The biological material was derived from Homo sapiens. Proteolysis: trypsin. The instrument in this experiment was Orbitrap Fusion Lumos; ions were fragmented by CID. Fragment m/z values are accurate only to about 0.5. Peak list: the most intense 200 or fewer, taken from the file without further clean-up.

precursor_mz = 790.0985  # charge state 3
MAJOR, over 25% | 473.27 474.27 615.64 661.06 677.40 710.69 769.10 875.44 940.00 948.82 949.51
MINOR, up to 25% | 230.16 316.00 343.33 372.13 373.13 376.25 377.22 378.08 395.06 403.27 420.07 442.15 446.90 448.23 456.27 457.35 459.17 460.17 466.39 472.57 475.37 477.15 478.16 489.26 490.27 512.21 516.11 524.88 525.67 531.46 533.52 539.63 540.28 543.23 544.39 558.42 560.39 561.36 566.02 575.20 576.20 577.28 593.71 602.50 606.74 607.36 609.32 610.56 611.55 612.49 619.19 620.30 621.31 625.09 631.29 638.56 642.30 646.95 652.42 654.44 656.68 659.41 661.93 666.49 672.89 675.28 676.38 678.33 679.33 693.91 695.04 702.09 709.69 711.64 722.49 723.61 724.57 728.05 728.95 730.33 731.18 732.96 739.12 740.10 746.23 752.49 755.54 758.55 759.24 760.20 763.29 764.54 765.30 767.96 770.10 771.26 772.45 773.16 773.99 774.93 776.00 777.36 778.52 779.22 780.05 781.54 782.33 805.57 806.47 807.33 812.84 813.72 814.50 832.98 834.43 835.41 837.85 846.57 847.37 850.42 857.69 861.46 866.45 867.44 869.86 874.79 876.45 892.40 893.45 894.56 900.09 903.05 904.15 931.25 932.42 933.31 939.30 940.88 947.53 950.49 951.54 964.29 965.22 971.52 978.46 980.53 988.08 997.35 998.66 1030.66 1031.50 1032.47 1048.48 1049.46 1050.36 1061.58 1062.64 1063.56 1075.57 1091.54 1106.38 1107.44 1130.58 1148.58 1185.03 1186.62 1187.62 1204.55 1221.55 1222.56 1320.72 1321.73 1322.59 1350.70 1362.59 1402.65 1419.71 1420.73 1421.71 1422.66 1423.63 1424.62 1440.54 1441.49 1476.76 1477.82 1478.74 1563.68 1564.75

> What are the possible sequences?
[+229.1629]-LISGYALNC[+57.0215]VVGSQGM[+15.9949]PK[+229.1629], 0.99

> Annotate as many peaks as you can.
376.25  y1
377.22  y1 iso1
446.90  y6²⁺
473.27  y2
474.27  y2 iso1
611.55  b9²⁺
620.30  y3
621.31  y3 iso1
654.44  y10²⁺
661.06  b10²⁺
677.40  y4
678.33  y4 iso1
710.69  b11²⁺
739.12  b12²⁺
767.96  y12²⁺
805.57  y5
834.43  b6
835.41  b6 iso1
866.45  b15-H2O²⁺ or b15-NH3²⁺
874.79  b15²⁺
892.40  y6
947.53  b7
948.82  b16²⁺
949.51  y7
950.49  y7 iso1
1048.48  y8
1061.58  b8
1320.72  b10
1321.73  b10 iso1
1419.71  b11
1476.76  b12

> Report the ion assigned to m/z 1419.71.
m/z 1419.71 = b11; the first 11 residues (LISGYALNCVV), charge 1+.

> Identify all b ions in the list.
b6, b7, b8, b9, b10, b11, b12, b15 and b16.

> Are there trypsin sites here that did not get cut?
Zero.

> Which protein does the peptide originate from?
T-complex protein 1 subunit alpha (TCP1, P17987), residues 210 to 227.